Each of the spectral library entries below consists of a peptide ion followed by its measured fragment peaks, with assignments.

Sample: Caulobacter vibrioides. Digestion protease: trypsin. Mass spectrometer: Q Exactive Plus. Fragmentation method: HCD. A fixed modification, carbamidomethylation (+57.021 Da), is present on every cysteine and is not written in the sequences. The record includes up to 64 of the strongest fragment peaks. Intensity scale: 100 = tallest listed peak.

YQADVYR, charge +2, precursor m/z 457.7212
  (66.993,15)
  (66.998,10)
  (67.002,10)
  (67.005,8)
  (67.008,5)
  (70.066,10)
  (72.082,14) = immonium V
  (74.061,10)
  (83.061,3)
  (84.045,2) = immonium Q-NH3
  (84.082,16)
  (86.097,31)
  (102.055,2)
  (110.072,53)
  (129.102,14)
  (130.086,12)
  (136.065,4)
  (136.076,100) = immonium Y
  (136.720,2)
  (147.044,8)
  (147.113,9)
  (175.119,13) = y1
  (181.097,21)
  (223.155,8)
  (248.161,6)
  (251.150,6)
  (258.075,2)
  (265.663,2)
  (275.101,3) = b2-NH3
  (292.129,3) = b2
  (304.176,4)
  (321.156,3) = y2-NH3
  (338.181,2) = y2
  (342.684,6)
  (367.183,3) = y6-H2O^2
  (421.256,4)
  (423.198,22)
  (437.249,14) = y3
  (547.303,7)
  (552.279,6) = y4
  (623.316,33) = y5
  (734.345,10) = y6-NH3
  (751.374,7) = y6
Posterior probability: 99%

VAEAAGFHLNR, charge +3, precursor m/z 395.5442
  (84.045,12) = immonium E-H2O
  (84.081,13)
  (86.097,30) = immonium L/I
  (102.055,25) = immonium E
  (104.054,5)
  (110.072,30) = immonium H
  (112.087,7) = immonium R-NH3
  (115.087,14) = int. AA-CO
  (120.081,34) = immonium F
  (129.066,3) = int. AG
  (129.102,17)
  (136.076,2)
  (142.110,10)
  (143.082,9) = int. AA
  (143.118,100) = a2
  (147.113,8)
  (155.081,22)
  (158.092,3) = y1-NH3
  (171.113,46) = b2
  (173.092,66) = int. AE-CO
  (175.119,35) = y1
  (177.102,3)
  (183.077,9) = int. AE-H2O
  (187.144,5)
  (200.103,8) = int. AAG
  (201.087,67) = int. AE
  (201.123,5)
  (203.121,5)
  (218.149,6)
  (226.119,3)
  (227.103,3)
  (251.150,3) = int. HL
  (254.112,11) = int. AEA-H2O
  (261.127,10)
  (270.156,43) = y4^2
  (272.123,19) = int. AEA
  (285.135,3) = int. FH
  (289.160,23) = y2
  (289.187,3)
  (306.701,18)
  (311.134,6)
  (342.155,5) = int. GFH
  (343.689,12) = y5^2
  (360.224,3)
  (372.202,27) = y6^2
  (385.204,5)
  (402.245,38) = y3
  (407.720,33) = y7^2
  (412.740,8)
  (430.243,3)
  (437.250,5)
  (443.238,30) = y8^2
  (448.259,9)
  (498.754,22) = y9-H2O^2
  (507.761,5) = y9^2
  (522.279,6) = y4-NH3
  (539.304,47) = y4
  (543.280,5) = y10^2
  (559.316,3)
  (595.260,3)
  (686.375,12) = y5
  (743.393,48) = y6
  (814.433,34) = y7
  (885.467,29) = y8
Posterior probability: 99%